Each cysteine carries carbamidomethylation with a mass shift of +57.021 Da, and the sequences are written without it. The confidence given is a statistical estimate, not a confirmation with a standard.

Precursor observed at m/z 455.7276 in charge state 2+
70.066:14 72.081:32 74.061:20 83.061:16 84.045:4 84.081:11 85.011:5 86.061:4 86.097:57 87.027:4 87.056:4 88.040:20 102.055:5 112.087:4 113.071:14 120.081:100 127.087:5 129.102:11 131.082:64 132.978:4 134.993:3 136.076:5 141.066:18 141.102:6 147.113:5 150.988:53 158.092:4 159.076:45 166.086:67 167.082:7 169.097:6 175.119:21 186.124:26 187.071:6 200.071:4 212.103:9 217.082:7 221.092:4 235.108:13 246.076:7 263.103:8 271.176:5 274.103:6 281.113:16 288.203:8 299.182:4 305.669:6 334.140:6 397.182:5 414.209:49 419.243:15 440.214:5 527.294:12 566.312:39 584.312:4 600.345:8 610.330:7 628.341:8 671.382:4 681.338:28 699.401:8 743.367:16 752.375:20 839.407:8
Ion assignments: y1 = 175.12, y2 = 288.20, y3 = 419.24, y4 = 566.31, y5 = 681.34, y6 = 752.38, y7 = 839.41, b2 = 159.08, y1-NH3 = 158.09, y2-NH3 = 271.18, b2-H2O = 141.07, b3-H2O = 212.10, a2 = 131.08, int AD = 187.07, int DF-CO = 235.11, int DF = 263.10, int SAD = 274.10, int ADF = 334.14, Imm-L/I = 86.10, Imm-D = 88.04, Imm-R-NH3 = 112.09, Imm-F = 120.08
Possible identities:
  ASADFMIR (99%)
PTMs: none
Molecular formula: C39H63N11O12S
Monoisotopic mass: 909.4378 Da
Precursor error: +3.1 ppm
Share of listed intensity explained: 50%
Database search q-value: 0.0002
Precursor neutral mass: 909.441 Da

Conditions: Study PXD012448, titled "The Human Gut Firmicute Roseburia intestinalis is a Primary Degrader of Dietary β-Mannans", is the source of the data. Organism(s): Roseburia intestinalis L1-82. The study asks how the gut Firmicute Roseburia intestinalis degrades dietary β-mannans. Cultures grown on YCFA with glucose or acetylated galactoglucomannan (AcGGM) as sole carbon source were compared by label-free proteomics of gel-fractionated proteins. Conditions of this sample: strain: L1-82; genome: PRJNA30005; medium: YCFA with 0.5% acetylated galactoglucomannan; time: mid-exponential phase. Digestion: trypsin. Run on Q Exactive, fragmented with HCD.